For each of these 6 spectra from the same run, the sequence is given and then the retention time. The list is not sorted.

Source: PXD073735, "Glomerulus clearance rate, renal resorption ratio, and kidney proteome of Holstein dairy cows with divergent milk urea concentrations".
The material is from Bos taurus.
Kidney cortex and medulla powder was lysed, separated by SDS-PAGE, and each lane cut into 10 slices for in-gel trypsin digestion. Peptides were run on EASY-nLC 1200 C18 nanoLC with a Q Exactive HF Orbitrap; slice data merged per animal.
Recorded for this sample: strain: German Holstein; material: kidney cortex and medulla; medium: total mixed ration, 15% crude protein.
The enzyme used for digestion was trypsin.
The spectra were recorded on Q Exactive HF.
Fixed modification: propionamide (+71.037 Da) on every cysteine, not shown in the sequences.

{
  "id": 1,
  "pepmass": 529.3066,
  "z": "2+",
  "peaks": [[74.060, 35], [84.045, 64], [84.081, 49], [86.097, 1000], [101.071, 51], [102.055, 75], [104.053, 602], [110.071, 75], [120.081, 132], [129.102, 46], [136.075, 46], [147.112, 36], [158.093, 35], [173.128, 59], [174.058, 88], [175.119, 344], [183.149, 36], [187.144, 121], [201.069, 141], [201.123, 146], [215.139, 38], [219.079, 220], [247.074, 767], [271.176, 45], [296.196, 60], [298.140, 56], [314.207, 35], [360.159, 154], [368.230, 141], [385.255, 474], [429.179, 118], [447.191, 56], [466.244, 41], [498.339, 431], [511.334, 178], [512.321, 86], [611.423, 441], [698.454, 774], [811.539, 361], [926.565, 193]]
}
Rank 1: MDLSLLPLR
ID confidence: 0.99
Fragment matches: {"imm L/I": 86.097, "imm M": 104.053, "y1-NH3": 158.093, "internal LS-CO": 173.128, "y1": 175.119, "internal LS": 201.123, "a2": 219.079, "b2": 247.074, "y2-NH3": 271.176, "internal LSL-H2O": 296.196, "internal LSL": 314.207, "b3": 360.159, "y3-NH3": 368.230, "y3": 385.255, "b4-H2O": 429.179, "b4": 447.191, "y4": 498.339, "y5": 611.423, "y6": 698.454, "y7": 811.539, "y8": 926.565}
Elution time: 78.9 minutes

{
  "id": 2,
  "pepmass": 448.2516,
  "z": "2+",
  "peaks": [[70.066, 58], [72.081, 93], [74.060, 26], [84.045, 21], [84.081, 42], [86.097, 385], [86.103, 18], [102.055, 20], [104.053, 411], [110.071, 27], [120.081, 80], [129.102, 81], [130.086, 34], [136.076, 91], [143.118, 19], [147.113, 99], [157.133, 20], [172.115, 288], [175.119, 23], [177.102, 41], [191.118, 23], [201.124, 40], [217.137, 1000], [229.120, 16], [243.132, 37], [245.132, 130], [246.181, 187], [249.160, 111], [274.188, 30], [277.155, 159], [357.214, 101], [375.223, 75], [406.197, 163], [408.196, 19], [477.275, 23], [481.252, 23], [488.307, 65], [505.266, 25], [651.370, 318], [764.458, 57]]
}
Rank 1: MIYIEVK
ID confidence: 0.99
Fragment matches: {"imm V": 72.081, "imm E-H2O": 84.045, "imm K-NH3": 84.081, "imm L/I": 86.097, "imm E": 102.055, "imm M": 104.053, "y1-H2O": 129.102, "y1-NH3": 130.086, "imm Y": 136.076, "y1": 147.113, "internal EV-CO": 201.124, "a2": 217.137, "internal EV": 229.120, "internal IE": 243.132, "b2": 245.132, "y2": 246.181, "internal IY-CO": 249.160, "internal IY": 277.155, "y3-H2O": 357.214, "y3": 375.223, "internal YIE": 406.197, "b3": 408.196, "y4": 488.307, "internal YIEV": 505.266, "y5": 651.370, "y6": 764.458}
Elution time: 50.0 minutes

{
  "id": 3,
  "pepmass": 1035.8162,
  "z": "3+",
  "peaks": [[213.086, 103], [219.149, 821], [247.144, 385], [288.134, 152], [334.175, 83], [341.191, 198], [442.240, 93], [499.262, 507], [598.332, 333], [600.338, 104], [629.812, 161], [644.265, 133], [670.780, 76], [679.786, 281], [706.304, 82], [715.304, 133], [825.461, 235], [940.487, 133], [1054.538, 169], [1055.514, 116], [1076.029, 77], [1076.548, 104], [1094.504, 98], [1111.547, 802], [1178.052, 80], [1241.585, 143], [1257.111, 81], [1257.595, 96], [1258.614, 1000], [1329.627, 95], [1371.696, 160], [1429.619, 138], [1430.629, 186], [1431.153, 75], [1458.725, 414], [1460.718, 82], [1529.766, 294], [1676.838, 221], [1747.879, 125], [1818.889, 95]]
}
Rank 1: FVSDGSGTGM[+15.9949]GFQAAFASIFGNDNIVGTHGK
ID confidence: 0.99
Fragment matches: {"a2": 219.149, "b2": 247.144, "b3": 334.175, "y3": 341.191, "y4": 442.240, "y5": 499.262, "y6": 598.332, "y12++": 629.812, "y8": 825.461, "y9": 940.487, "y10": 1054.538, "y21++": 1076.029, "y11-NH3": 1094.504, "y11": 1111.547, "y23++": 1178.052, "y12-NH3": 1241.585, "y25++": 1257.111, "y12": 1258.614, "y13": 1371.696, "b15": 1429.619, "b15 iso1": 1430.629, "y14": 1458.725, "y15": 1529.766, "y16": 1676.838, "y17": 1747.879, "y18": 1818.889}
Elution time: 82.2 minutes

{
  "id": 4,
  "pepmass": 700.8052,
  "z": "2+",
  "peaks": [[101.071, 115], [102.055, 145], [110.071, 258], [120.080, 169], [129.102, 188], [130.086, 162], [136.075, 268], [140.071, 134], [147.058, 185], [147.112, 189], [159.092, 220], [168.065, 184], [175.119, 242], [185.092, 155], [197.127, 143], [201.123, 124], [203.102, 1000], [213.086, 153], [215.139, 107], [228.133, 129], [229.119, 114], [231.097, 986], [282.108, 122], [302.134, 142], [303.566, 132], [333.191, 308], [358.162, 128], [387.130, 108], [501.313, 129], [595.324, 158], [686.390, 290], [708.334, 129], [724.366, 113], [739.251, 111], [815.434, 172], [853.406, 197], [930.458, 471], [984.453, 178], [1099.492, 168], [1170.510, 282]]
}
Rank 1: TEADMEEYVWK
ID confidence: 0.99
Fragment matches: {"imm E": 102.055, "y1-H2O": 129.102, "y1-NH3": 130.086, "imm Y": 136.075, "y1": 147.112, "imm W": 159.092, "a2": 203.102, "b2-H2O": 213.086, "b2": 231.097, "b3": 302.134, "y2": 333.191, "y4": 595.324, "y5": 724.366, "y6": 853.406, "y7": 984.453, "y9": 1170.510}
Elution time: 56.2 minutes

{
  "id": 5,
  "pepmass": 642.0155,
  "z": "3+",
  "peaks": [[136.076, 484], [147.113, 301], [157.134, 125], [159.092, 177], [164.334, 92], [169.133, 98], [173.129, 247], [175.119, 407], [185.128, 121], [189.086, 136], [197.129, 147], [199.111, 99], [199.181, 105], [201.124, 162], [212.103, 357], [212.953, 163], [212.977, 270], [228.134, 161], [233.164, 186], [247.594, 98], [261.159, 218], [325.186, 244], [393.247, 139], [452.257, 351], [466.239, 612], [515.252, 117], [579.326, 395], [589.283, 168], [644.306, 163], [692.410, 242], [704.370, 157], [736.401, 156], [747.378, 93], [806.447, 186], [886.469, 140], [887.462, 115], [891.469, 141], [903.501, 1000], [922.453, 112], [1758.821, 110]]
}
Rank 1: ASENIFLFVPNLIGYAR
ID confidence: 0.99
Fragment matches: {"imm Y": 136.076, "internal VP-CO": 169.133, "y1": 175.119, "internal VP": 197.129, "internal PN": 212.103, "internal NI": 228.134, "internal IF-CO": 233.164, "internal IF": 261.159, "internal PNL": 325.186, "y8++": 452.257, "y4": 466.239, "b5": 515.252, "y5": 579.326, "b6-H2O": 644.306, "y6": 692.410, "y7": 806.447, "y8-NH3": 886.469, "y8": 903.501, "b8": 922.453}
Elution time: 85.2 minutes

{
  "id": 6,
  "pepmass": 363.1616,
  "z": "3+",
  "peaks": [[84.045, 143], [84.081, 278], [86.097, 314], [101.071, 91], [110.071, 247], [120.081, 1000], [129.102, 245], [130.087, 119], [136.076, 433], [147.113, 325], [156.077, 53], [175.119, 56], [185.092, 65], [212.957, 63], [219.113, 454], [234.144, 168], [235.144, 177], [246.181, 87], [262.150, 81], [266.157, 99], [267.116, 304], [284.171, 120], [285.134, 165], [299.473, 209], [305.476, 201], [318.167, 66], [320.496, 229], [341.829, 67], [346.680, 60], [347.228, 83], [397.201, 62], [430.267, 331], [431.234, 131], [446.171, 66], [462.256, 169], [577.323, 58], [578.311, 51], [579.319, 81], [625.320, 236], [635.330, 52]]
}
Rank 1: M[+15.9949]M[+15.9949]TGGFFHK
ID confidence: 0.99
Fragment matches: {"imm K-NH3": 84.081, "imm H": 110.071, "imm F": 120.081, "y1-H2O": 129.102, "y1-NH3": 130.087, "y1": 147.113, "y2": 284.171, "y5++": 318.167, "precursor-CH4SO+++": 341.829, "y6++": 346.680, "y7++": 397.201, "y3": 431.234, "b5-CH4SO": 446.171, "y4": 578.311, "y5": 635.330}
Elution time: 23.0 minutes